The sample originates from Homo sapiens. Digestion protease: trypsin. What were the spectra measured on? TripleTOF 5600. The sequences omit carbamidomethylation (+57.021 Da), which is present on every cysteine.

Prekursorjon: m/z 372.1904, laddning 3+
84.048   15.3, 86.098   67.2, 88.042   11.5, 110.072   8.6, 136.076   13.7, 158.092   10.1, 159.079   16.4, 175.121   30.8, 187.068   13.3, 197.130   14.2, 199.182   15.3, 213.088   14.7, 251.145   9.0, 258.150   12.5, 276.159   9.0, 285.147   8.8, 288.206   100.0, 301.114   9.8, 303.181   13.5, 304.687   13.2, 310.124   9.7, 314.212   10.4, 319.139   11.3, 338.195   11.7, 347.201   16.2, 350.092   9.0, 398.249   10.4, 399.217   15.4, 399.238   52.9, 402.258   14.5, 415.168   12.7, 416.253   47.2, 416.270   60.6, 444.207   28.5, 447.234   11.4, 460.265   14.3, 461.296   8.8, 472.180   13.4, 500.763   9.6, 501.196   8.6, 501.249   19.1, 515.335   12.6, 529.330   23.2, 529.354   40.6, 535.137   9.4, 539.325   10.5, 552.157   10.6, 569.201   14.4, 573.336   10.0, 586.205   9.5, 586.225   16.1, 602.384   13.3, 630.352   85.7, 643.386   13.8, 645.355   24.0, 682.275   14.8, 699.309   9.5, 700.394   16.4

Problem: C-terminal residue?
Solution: It is arginine (R).

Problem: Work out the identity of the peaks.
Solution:
  175.121 y1 +R
  288.206 y2 +L
  416.253 y3 +Q
  529.354 y4 +L
  643.386 y5 +N
  187.068 b2 +DA
  301.114 b3 +N
  472.180 b5 +NG
  586.225 b6 +N
  699.309 b7 +L
  158.092 y1-17
  399.238 y3-17
  399.217 y7-17^2
  569.201 b6-17
  682.275 b7-17
  159.079 a2
  86.098 imm L/I

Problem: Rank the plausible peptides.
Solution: DANNGNLQLR
Confidence: firm, 99%

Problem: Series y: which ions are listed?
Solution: y1, y2, y3, y4 and y5.